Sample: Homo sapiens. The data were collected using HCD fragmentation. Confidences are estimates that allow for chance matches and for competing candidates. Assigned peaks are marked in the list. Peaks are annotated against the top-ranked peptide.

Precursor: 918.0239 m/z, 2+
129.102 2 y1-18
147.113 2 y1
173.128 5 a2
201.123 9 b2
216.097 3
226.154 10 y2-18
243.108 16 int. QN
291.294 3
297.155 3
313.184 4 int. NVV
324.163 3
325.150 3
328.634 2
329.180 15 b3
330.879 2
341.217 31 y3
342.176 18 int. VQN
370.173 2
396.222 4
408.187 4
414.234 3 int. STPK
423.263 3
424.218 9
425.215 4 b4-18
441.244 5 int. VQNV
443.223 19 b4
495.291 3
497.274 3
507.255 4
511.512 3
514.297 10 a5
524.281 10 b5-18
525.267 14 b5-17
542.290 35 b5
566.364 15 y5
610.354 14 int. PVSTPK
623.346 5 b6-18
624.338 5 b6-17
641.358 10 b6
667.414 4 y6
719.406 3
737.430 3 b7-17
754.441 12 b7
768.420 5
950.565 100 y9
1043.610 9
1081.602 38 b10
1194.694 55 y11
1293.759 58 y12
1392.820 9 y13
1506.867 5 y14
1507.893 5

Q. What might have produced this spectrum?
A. TVQNVVLMPVSTPKPPK (secure, 99%)

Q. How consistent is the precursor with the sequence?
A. Theoretical m/z 918.0266; mass error -2.9 ppm.

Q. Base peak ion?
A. m/z 950.565 represents y9, namely the last 9 residues (PVSTPKPPK), charge 1+.

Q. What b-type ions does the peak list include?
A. b2, b3, b4, b5, b6, b7 and b10.

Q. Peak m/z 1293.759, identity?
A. Assignment for m/z 1293.759: y12, i.e. the last 12 residues (VLMPVSTPKPPK), charge 1+.